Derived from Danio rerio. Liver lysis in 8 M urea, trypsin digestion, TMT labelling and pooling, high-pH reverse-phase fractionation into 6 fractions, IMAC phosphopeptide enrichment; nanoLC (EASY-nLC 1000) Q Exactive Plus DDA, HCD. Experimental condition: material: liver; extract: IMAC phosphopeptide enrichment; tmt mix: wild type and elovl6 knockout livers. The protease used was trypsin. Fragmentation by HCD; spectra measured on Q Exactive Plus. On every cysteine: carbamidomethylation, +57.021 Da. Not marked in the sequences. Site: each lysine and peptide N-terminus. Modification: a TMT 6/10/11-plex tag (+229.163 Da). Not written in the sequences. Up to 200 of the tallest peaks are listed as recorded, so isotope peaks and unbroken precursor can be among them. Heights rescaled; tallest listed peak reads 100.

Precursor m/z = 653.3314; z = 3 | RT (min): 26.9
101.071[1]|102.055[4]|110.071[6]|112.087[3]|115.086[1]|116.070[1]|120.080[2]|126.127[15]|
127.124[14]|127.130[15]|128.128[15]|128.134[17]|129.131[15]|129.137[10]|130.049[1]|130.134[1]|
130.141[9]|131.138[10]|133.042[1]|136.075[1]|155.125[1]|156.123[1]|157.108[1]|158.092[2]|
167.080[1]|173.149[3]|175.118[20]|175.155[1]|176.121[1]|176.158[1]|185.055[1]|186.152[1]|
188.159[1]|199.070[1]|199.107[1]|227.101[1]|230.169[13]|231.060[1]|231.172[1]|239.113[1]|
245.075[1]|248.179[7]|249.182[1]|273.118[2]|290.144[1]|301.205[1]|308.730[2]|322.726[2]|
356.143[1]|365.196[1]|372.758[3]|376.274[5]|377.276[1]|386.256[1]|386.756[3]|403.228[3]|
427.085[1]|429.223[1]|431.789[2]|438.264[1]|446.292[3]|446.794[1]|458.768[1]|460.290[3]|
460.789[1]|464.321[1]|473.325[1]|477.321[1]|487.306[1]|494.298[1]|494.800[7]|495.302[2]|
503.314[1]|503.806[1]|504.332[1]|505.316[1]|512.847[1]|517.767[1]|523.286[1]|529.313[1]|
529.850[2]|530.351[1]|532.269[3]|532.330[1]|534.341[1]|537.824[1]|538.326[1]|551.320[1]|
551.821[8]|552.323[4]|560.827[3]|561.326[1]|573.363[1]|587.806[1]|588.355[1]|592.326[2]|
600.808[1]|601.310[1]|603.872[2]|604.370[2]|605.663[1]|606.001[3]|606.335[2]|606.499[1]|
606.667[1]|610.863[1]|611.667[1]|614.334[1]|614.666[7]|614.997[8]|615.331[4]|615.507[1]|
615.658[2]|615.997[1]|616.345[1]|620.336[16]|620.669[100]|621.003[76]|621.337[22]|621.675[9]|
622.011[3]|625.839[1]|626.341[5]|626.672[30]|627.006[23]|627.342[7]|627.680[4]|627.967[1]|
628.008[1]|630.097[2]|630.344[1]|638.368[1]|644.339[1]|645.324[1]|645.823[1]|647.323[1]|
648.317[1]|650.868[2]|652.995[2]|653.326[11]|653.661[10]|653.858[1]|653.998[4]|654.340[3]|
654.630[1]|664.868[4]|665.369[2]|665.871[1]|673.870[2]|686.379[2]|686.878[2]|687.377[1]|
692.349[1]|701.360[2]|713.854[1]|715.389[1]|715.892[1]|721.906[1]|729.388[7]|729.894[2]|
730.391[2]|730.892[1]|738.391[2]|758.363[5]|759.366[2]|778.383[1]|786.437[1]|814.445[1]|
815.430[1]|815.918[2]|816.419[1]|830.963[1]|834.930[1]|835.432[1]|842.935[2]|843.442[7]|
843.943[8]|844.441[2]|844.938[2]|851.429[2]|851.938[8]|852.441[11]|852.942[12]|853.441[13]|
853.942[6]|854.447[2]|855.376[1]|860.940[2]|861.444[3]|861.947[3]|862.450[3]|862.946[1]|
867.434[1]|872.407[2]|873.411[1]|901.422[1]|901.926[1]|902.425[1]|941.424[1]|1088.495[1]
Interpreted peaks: 101.071 is imm Q | 102.055 is imm E | 112.087 is imm R-NH3 | 120.080 is imm F | 126.127 is reporter ion | 127.124 is reporter ion | 127.130 is reporter ion | 128.128 is reporter ion | 128.134 is reporter ion | 129.131 is reporter ion | 129.137 is reporter ion | 130.134 is reporter ion | 130.141 is reporter ion | 131.138 is reporter ion | 157.108 is y1-H2O | 158.092 is y1-NH3 | 175.118 is y1 | 176.121 is y1 M+1 | 199.107 is int. PE-CO | 227.101 is int. PE | 230.169 is intact tag | 231.172 is intact tag M+1 | 273.118 is y2-NH3 | 290.144 is y2 | 322.726 is b2 2+ | 356.143 is int. PEE | 386.756 is b3 2+ | 403.228 is y3 | 460.290 is b4 2+ | 460.789 is b4 2+ M+1 | 494.800 is b5-H3PO4 2+ | 495.302 is b5-H3PO4 2+ M+1 | 532.269 is y4 | 551.821 is b6-H3PO4 2+ | 552.323 is b6-H3PO4 2+ M+1 | 600.808 is b6 2+ | 601.310 is b6 2+ M+1 | 620.669 is prec-H3PO4 3+ | 621.003 is prec-H3PO4 3+ M+1 | 621.337 is prec-H3PO4 3+ M+2 | 621.675 is prec-H3PO4 3+ M+3 | 647.323 is prec-H2O 3+ | 653.326 is prec 3+ | 653.661 is prec 3+ M+1 | 653.998 is prec 3+ M+2 | 664.868 is b8-H3PO4 2+ | 665.369 is b8-H3PO4 2+ M+1 | 665.871 is b8-H3PO4 2+ M+2 | 713.854 is b8 2+ | 729.388 is b9-H3PO4 2+ | 729.894 is b9-H3PO4 2+ M+1 | 730.391 is b9-H3PO4 2+ M+2 | 730.892 is b9-H3PO4 2+ M+3 | 758.363 is y6 | 759.366 is y6 M+1 | 778.383 is b9 2+ | 843.442 is b11-H3PO4 2+ | 843.943 is b11-H3PO4 2+ M+1 | 844.441 is b11-H3PO4 2+ M+2 | 844.938 is b11-H3PO4 2+ M+3 | 855.376 is y7-NH3 | 872.407 is y7 | 873.411 is y7 M+1 | 941.424 is y8-H3PO4 | 1088.495 is y9-H3PO4
Peptide candidates:
- GKQFS[Phospho]NPEEIDR: 99%
Elemental formula: C76[13C]8H135N20[15N]2O29P
Precursor error: +0.6 ppm
Share of listed intensity explained: 60%
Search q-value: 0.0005
Taxon: Danio rerio